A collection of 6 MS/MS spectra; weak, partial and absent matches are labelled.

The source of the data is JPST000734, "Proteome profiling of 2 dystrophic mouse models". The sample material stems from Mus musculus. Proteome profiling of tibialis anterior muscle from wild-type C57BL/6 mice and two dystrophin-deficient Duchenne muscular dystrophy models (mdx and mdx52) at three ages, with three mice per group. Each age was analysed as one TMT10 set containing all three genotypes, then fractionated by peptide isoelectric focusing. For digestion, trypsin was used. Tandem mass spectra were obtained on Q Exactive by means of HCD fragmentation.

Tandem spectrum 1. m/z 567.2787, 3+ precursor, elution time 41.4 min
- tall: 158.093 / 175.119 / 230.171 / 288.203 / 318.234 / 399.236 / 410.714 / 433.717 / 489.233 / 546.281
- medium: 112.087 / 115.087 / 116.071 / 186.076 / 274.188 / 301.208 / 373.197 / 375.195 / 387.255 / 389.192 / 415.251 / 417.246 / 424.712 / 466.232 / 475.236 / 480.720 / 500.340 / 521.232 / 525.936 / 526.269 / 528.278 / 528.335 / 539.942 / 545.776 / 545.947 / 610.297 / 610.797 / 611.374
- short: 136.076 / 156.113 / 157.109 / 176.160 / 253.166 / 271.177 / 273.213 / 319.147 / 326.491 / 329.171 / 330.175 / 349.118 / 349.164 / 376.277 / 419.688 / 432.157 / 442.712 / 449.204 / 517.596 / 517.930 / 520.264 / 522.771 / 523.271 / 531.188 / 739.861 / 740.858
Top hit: (tmt)-ANLM(ox)QAEIEELR with a calcium ion in place of two protons (+37.947 Da); the site is not settled
Reliability: fairly confident
Source protein: Myosin-4 (Myh4, Q5SX39)
Explained peaks: 112.087: immonium R-NH3, 157.109: y1-H2O, 158.093: y1-NH3, 175.119: y1, 230.171: whole tag, 271.177: y2-NH3, 273.213: a1, 288.203: y2, 301.208: b1, 387.255: a2, 399.236: y3-H2O, 415.251: b2, 417.246: y3, 449.204: y7(2+), 500.340: a3, 528.278: y4-H2O, 528.335: b3, 545.947: prec-CH4SO(3+), 546.281: prec-CH4SO(3+) iso1, 611.374: b4-CH4SO

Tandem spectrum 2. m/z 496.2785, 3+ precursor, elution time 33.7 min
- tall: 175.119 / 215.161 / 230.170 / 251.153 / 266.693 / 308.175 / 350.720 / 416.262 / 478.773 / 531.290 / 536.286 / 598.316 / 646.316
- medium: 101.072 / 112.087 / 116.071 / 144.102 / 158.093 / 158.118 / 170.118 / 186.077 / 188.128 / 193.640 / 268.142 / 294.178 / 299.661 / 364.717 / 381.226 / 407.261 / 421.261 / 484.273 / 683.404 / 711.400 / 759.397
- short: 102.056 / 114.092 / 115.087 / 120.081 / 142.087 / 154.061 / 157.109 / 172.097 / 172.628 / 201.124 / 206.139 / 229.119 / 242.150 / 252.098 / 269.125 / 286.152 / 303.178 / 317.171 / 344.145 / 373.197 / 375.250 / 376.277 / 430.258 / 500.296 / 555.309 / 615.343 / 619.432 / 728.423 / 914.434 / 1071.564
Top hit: (tmt)-RDNLIDDLQR
Reliability: confident
Source protein: Desmin (Des, P31001)
Explained peaks: 101.072: immonium Q, 112.087: immonium R-NH3, 157.109: y1-H2O, 158.093: y1-NH3, 175.119: y1, 193.640: b1(2+), 201.124: int ID-CO, 229.119: int ID, 230.170: whole tag, 242.150: b2-H2O(2+), 251.153: b2(2+), 286.152: y2-NH3, 299.661: b3-NH3(2+), 303.178: y2, 308.175: b3(2+), 344.145: int IDD, 364.717: b4(2+), 416.262: y3, 421.261: b5(2+), 478.773: b6(2+), 484.273: b2-NH3, 531.290: y4, 536.286: b7(2+), 598.316: b3-NH3, 615.343: b3, 646.316: y5, 711.400: b4-NH3, 728.423: b4, 759.397: y6, 1071.564: b7

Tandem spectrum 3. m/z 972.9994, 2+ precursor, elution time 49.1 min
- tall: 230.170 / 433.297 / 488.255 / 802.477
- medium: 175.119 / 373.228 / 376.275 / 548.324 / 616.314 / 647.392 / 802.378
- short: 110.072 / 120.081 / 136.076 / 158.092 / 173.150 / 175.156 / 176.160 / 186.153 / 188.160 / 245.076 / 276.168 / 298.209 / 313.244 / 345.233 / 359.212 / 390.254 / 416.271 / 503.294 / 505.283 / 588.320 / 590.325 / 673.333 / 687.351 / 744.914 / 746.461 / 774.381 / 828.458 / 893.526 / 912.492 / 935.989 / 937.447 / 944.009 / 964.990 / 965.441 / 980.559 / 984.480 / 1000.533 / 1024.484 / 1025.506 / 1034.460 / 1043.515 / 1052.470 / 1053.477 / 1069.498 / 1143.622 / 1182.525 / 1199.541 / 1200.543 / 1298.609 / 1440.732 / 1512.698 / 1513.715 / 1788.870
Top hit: (tmt)-E(me)DQGEYSFVVDGK(tmt)
Reliability: fairly confident
Source protein: Titin (Ttn, A2ASS6)
Explained peaks: 120.081: immonium F, 136.076: immonium Y, 230.170: whole tag, 345.233: a1, 373.228: b1, 376.275: y1, 416.271: y2-NH3, 433.297: y2, 488.255: b2, 548.324: y3, 588.320: a3, 616.314: b3, 647.392: y4, 673.333: b4, 746.461: y5, 774.381: a5, 802.378: b5, 893.526: y6, 937.447: a6, 965.441: b6, 980.559: y7, 1024.484: a7, 1034.460: b7-H2O, 1052.470: b7, 1143.622: y8, 1199.541: b8, 1298.609: b9, 1440.732: y11-NH3, 1512.698: b11

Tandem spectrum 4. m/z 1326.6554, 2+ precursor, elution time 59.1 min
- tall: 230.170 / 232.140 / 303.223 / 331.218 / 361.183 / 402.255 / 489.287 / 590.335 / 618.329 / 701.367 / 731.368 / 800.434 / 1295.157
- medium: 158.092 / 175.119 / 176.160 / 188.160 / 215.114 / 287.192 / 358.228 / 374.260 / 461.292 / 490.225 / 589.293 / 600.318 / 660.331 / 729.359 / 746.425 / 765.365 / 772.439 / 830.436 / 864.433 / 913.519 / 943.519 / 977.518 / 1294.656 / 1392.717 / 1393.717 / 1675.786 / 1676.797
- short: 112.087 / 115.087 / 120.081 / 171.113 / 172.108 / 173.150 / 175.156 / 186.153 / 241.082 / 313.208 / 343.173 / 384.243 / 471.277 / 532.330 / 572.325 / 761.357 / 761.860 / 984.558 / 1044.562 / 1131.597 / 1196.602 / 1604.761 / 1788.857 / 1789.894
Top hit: (tmt)-TASEM(ox)VLAD(-h2o)DNFSTIVAAVEEGR
Reliability: tentative
Also possible: (tmt)-TASEM(ox)VLADD(-h2o)NFSTIVAAVEEGR, tentative
Explained peaks (best match): 112.087: immonium R-NH3, 120.081: immonium F, 158.092: y1-NH3, 171.113: int VA, 175.119: y1, 215.114: y2-NH3, 230.170: whole tag, 232.140: y2, 303.223: a1, 331.218: b1, 343.173: y3-H2O, 361.183: y3, 374.260: a2, 384.243: b2-H2O, 402.255: b2, 461.292: a3, 471.277: b3-H2O, 489.287: b3, 490.225: y4, 589.293: y5, 590.335: a4, 600.318: b4-H2O, 618.329: b4, 660.331: y6, 701.367: b5-CH4SO, 731.368: y7, 765.365: b5, 800.434: b6-CH4SO, 830.436: y8, 864.433: b6, 913.519: b7-CH4SO, 943.519: y9, 977.518: b7, 984.558: b8-CH4SO, 1044.562: y10, 1131.597: y11, 1196.602: b10-CH4SO, 1294.656: prec-CH4SO(2+), 1295.157: prec-CH4SO(2+) iso1, 1392.717: y13, 1393.717: y13 iso1, 1604.761: y15, 1675.786: y16, 1676.797: y16 iso1

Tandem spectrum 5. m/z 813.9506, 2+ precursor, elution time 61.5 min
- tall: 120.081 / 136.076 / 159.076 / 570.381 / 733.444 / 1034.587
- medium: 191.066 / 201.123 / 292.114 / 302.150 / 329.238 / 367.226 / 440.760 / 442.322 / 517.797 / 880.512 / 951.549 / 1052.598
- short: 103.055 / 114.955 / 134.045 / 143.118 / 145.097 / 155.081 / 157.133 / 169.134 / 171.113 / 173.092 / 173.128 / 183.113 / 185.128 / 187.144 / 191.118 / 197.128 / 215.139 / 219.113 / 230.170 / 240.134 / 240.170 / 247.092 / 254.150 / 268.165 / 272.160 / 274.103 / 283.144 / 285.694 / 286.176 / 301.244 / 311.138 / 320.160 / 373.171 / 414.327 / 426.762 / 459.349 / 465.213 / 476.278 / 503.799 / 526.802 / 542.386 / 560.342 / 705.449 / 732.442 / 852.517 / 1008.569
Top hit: (tmt)-VIQYFATIAVTGD
Reliability: confident
Explained peaks: 120.081: immonium F, 134.045: y1, 136.076: immonium Y, 143.118: int AV-CO, 145.097: int AT-CO, 155.081: int AT-H2O, 157.133: int IA-CO, 159.076: int TG, 171.113: int AV, 173.092: int AT, 173.128: int VT-CO, 183.113: int VT-H2O, 185.128: int IA, 187.144: int TI-CO, 191.066: y2, 191.118: int FA-CO, 197.128: int TI-H2O, 201.123: int VT, 215.139: int TI, 219.113: int FA, 230.170: whole tag, 254.150: int AVT-H2O, 268.165: int ATI-H2O, 272.160: int AVT, 274.103: y3-H2O, 283.144: int YF-CO, 286.176: int ATI, 292.114: y3, 301.244: a1, 302.150: int FAT-H2O, 311.138: int YF, 320.160: int FAT, 329.238: b1, 373.171: y4-H2O, 414.327: a2, 442.322: b2, 542.386: a3, 570.381: b3, 705.449: a4, 733.444: b4, 852.517: a5, 880.512: b5, 951.549: b6, 1034.587: b7-H2O, 1052.598: b7

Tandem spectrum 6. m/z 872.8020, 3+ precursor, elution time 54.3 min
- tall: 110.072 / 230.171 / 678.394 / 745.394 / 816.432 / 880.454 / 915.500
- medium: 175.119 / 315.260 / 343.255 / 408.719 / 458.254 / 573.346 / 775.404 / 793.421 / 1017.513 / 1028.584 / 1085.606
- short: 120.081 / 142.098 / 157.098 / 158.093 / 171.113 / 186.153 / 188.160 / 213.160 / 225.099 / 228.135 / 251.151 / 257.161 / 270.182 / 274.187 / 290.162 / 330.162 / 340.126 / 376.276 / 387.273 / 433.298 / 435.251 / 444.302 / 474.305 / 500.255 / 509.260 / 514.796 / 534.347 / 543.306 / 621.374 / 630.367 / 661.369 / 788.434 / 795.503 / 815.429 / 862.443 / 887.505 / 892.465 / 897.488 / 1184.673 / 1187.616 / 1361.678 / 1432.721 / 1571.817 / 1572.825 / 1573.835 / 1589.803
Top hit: (tmt)-ITEGDAVIGVASSGLHSN(deam)GFSLVR
Reliability: confident
Source protein: Trifunctional purine biosynthetic protein adenosine-3 (Gart, Q64737)
Explained peaks: 110.072: immonium H, 120.081: immonium F, 157.098: int GV, 158.093: y1-NH3, 171.113: int AV, 175.119: y1, 213.160: int VI, 225.099: int HS, 228.135: int GVA, 230.171: whole tag, 251.151: int LH, 257.161: y2-NH3, 270.182: int VIG, 274.187: y2, 315.260: a1, 340.126: int HSN(deam), 343.255: b1, 387.273: y3, 444.302: b2, 474.305: y4, 500.255: y9-H2O(2+), 509.260: y9(2+), 573.346: b3, 621.374: y5, 630.367: b4, 661.369: y6-NH3, 678.394: y6, 745.394: b5, 775.404: y7-H2O, 788.434: a6, 793.421: y7, 816.432: b6, 862.443: y8-H2O, 880.454: y8, 887.505: a7, 892.465: y18-NH3(2+), 897.488: b7-H2O, 915.500: b7, 1017.513: y9, 1028.584: b8, 1085.606: b9, 1184.673: b10, 1187.616: y11, 1361.678: y13, 1432.721: y14